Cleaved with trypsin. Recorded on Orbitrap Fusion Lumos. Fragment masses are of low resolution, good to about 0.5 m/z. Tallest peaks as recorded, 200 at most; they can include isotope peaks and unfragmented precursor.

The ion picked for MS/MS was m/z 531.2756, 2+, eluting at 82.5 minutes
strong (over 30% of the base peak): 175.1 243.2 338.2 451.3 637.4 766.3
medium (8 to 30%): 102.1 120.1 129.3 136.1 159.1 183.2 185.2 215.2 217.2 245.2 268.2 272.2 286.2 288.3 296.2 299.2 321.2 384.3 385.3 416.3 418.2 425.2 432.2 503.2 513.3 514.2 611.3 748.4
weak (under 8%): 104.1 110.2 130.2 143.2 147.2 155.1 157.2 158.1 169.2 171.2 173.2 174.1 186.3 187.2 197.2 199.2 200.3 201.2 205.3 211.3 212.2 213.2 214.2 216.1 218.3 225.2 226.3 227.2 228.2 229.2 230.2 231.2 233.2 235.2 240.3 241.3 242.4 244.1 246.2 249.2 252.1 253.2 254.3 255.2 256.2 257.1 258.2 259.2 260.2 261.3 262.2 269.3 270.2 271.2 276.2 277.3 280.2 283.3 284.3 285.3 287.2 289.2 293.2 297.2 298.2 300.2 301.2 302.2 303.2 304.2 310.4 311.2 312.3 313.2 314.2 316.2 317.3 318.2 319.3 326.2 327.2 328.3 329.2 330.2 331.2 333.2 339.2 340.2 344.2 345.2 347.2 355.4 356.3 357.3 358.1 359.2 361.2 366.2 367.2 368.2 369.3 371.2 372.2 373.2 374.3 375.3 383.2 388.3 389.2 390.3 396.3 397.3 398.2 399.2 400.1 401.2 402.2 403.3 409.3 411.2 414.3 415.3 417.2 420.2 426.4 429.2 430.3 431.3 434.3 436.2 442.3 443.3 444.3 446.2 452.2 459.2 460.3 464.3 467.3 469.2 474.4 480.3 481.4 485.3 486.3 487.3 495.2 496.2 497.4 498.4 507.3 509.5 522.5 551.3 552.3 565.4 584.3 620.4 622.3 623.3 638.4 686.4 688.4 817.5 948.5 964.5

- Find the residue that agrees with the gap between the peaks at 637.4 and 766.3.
  The peaks are 128.9 apart, matching glutamate (E) with residue mass 129.0.

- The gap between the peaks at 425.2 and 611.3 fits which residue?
  The residue mass of tryptophan (W) is 186.1, which matches the gap of 186.1.

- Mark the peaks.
  136.1 (Imm-Y), 155.1 (a2), 159.1 (Imm-W), 175.1 (y1), 183.2 (b2), 268.2 (a3), 296.2 (b3), 321.2 (y2-NH3), 338.2 (y2), 425.2 (b4), 426.4 (b4 iso1), 451.3 (y3), 452.2 (y3 iso1), 611.3 (b5), 637.4 (y4), 638.4 (y4 iso1), 748.4 (y5-H2O), 766.3 (y5)

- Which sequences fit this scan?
  (pyro)-QALEWIYR
Confidence: very high

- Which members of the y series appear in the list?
  y1, y2, y3, y4 and y5.

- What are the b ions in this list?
  b2, b3, b4 and b5.

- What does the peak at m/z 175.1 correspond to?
  At m/z 175.1: y1, corresponding to the last residue (R), charge 1+.